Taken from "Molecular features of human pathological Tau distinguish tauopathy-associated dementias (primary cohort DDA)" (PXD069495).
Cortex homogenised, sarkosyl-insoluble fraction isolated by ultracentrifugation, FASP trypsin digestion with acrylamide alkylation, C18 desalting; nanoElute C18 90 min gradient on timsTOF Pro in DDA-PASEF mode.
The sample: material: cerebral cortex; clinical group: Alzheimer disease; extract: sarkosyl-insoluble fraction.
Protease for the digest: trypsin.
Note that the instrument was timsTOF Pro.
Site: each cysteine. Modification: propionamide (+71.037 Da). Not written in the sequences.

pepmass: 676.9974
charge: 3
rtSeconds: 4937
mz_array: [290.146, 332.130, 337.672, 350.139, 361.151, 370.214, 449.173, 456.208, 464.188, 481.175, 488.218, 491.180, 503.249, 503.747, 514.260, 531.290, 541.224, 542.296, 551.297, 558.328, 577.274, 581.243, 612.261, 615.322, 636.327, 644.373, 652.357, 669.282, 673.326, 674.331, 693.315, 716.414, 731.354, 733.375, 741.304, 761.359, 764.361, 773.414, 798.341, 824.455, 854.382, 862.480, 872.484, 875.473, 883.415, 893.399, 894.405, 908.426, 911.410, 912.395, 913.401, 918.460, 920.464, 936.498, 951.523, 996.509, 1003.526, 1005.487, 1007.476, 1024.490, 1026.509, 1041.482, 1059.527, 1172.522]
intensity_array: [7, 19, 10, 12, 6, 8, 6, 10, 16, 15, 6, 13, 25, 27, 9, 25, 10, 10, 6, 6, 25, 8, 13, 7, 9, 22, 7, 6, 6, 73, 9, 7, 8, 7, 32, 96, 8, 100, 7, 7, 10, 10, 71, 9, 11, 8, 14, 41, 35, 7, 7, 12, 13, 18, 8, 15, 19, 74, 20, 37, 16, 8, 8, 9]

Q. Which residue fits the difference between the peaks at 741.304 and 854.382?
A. A gap of 113.078 fits leucine or isoleucine (L/I), residue mass 113.084.

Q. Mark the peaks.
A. 290.15 y2, 337.67 y5(2+), 456.21 b9(2+), 464.19 y3, 503.25 y8(2+), 503.75 b10-H2O(2+), 541.22 b5, 542.30 int. PFSPL, 577.27 y4, 612.26 b6, 636.33 y11-NH3(2+), 674.33 y5, 741.30 b7, 761.36 y6, 854.38 b8, 883.42 a9, 893.40 b9-H2O, 908.43 y7, 911.41 b9, 1005.49 y8, 1007.48 b10-NH3, 1024.49 b10

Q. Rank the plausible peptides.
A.
- (pyro)-QGDKEAELGLPFSPLCDR [very high, 99%]

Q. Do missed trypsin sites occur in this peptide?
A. The missed-cleavage count is 1, with no cut after K4.

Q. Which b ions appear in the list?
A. b5, b6, b7, b8, b9 and b10.

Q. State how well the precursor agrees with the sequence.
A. Taking 676.9947 as the calculated m/z, the error equals +4.0 ppm.

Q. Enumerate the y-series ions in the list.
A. y2, y3, y4, y5, y6, y7 and y8.